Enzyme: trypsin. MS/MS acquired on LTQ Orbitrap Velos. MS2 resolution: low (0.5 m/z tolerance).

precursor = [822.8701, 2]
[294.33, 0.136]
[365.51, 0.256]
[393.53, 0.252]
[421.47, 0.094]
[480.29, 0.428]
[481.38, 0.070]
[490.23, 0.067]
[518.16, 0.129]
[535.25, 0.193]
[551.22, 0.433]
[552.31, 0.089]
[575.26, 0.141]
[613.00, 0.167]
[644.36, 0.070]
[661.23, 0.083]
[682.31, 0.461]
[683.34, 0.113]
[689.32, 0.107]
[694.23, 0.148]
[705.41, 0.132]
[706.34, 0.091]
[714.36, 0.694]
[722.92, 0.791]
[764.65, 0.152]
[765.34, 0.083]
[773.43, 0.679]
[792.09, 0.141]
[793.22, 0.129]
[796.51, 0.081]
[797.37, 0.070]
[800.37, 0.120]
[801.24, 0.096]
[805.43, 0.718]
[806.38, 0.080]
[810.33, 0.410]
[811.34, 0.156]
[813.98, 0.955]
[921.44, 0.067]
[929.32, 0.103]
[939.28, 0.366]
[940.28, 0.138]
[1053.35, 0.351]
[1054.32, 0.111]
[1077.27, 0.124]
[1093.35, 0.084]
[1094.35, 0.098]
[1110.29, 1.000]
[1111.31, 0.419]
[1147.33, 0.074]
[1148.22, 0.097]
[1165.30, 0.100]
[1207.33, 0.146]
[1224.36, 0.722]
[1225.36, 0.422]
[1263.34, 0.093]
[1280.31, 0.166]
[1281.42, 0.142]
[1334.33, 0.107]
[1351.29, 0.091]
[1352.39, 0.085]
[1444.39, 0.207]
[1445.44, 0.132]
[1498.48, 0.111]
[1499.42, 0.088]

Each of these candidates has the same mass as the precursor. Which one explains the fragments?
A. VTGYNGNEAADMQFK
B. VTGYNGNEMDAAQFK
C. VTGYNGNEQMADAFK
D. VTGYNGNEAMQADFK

Candidate C. b and y ions that find a matching peak: 16 for A, 16 for B, 23 for C and 18 for D.

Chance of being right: 99%
Peaks accounted for: y2 +FK (294.33), y4 +DA (480.29), y5 +A (551.22), y6 +M (682.31), y7 +Q (810.33), y8 +E (939.28), y9 +N (1053.35), y10 +G (1110.29), y11 +N (1224.36), y11++ (613.00), y12++ +Y (694.23), y13 +G (1444.39), y13++ (722.92), y14++ +T (773.43), b5 (535.25), b10 (1094.35), b11 +A (1165.30), b12 +D (1280.31), b13 +A (1351.29), b14 +F (1498.48), y8-H2O (921.44), y10-NH3 (1093.35), y11-NH3 (1207.33), b5-NH3 (518.16), b6-NH3 (575.26), b7-NH3 (689.32), b10-NH3 (1077.27), b11-H2O (1147.33), b12-NH3 (1263.34), b13-NH3 (1334.33), prec-H2O++ (813.98), y4 M+1 (481.38), y5 M+1 (552.31), y6 M+1 (683.34), y7 M+1 (811.34), y8 M+1 (940.28), y9 M+1 (1054.32), y10 M+1 (1111.31), y11 M+1 (1225.36), b12 M+1 (1281.42), b13 M+1 (1352.39), y13 M+1 (1445.44), b14 M+1 (1499.42)